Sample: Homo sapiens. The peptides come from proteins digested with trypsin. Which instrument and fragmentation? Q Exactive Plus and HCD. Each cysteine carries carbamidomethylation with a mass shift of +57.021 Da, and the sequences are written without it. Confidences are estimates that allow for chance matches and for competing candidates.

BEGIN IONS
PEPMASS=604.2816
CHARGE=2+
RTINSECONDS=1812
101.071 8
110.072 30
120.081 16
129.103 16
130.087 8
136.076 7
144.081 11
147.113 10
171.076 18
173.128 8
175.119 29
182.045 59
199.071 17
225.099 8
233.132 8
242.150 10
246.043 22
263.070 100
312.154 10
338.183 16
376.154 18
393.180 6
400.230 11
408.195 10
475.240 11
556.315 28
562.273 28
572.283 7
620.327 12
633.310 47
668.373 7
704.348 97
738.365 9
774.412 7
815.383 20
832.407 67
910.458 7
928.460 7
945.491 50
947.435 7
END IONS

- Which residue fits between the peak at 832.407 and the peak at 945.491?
  Subtraction gives 113.084, which matches the residue mass of leucine or isoleucine (L/I) (113.084).

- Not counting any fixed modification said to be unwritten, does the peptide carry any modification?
  Yes, namely oxidation on M2.

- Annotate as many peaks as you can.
  y1 +R at 175.119 | y2 +Y at 338.183 | y3 +H at 475.240 | y4 +S at 562.273 | y5 +A at 633.310 | y6 +A at 704.348 | y7 +Q at 832.407 | y8 +L at 945.491 | b2 +DM(+15.99) at 263.070 | b3 +L at 376.154 | y7-NH3 at 815.383 | y7-NH3++ at 408.195 | y8-NH3 at 928.460 | b2-CH4SO at 199.071 | b3-CH4SO at 312.154 | precursor-CH4SO++ at 572.283 | SH internal at 225.099 | LQ internal at 242.150 | Imm-Q at 101.071 | Imm-H at 110.072 | Imm-Y at 136.076

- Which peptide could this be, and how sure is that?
    DM(+15.99)LQAASHYR (99%)